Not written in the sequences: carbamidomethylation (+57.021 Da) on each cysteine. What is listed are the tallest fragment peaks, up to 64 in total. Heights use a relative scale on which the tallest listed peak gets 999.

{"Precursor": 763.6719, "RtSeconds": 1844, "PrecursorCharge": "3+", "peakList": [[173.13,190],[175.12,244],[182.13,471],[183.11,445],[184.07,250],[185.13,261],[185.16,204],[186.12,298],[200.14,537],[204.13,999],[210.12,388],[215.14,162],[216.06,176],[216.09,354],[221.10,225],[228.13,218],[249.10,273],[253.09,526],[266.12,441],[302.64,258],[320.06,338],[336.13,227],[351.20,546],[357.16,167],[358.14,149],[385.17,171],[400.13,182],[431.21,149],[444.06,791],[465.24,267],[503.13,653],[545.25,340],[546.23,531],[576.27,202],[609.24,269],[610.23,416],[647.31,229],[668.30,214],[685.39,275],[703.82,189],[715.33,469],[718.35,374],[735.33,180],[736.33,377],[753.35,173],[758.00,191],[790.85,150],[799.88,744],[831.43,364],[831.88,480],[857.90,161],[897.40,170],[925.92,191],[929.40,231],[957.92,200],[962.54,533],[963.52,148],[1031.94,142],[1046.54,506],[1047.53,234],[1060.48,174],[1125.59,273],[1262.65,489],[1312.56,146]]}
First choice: QVM[Oxidation]HDPM[Oxidation]AMRPFMGYNFGK
Conf.: 40%
Lower-ranked matches: QVM[Oxidation]HDPMAM[Oxidation]RPFMGYNFGK, probability 30%; QVM[Oxidation]HDPMAMRPFM[Oxidation]GYNFGK, probability 15%
The fragments leave the site open.
Matched peaks, taking the likeliest candidate:
y2-H2O+: 186.12
a2+: 200.14
y2+: 204.13
b2-H2O+: 210.12
b2+: 228.13
y3+: 351.20
b3-H2O+: 357.16
b3-NH3+: 358.14
int. M[Oxidation]HD: 400.13
y4+: 465.24
b5-H2O+: 609.24
b5-NH3+: 610.23
y6-NH3+: 668.30
precursor-NH3+++: 758.00
y14-CH4SO++: 799.88
y14++: 831.88
y16-CH4SO++: 925.92
y16++: 957.92

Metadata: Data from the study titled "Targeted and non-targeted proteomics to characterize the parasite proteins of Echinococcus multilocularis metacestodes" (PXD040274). The sample material stems from Echinococcus multilocularis. Recorded for this sample: material: metacestode vesicle tissue; method: nanoLC C18, Q Exactive, data-dependent label-free. The proteins underwent trypsin digestion. MS2 fragmentation method: HCD.